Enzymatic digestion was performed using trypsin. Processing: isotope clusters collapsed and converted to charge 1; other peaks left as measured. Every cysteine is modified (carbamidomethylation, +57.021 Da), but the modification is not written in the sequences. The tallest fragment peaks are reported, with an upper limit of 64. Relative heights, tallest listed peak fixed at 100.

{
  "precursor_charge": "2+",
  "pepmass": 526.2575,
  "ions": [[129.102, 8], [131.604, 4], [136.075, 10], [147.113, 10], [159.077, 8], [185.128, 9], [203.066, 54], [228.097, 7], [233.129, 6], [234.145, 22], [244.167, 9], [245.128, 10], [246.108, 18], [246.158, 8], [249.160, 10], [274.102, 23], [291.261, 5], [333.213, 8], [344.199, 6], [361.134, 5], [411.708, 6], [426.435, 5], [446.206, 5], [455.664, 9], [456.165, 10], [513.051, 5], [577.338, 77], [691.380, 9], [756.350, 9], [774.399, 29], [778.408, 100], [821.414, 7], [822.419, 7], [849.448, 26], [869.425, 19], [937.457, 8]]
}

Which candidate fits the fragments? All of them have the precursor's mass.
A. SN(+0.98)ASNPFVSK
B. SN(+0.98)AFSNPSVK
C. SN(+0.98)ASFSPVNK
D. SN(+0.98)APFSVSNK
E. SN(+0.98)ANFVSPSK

Chosen: A (SN(+0.98)ASNPFVSK).

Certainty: 0.95
Explained peaks: 778.408 -> y7+; 577.338 -> y5+; 203.066 -> b2+; 849.448 -> y8+; 274.102 -> b3+; 234.145 -> y2+; 246.108 -> a3+; 245.128 -> internal PF; 147.113 -> y1+; 691.380 -> y6+; 159.077 -> internal AS; 129.102 -> y1-H2O+; 333.213 -> y3+; 344.199 -> internal PFV; 446.206 -> internal SNPF; 361.134 -> b4+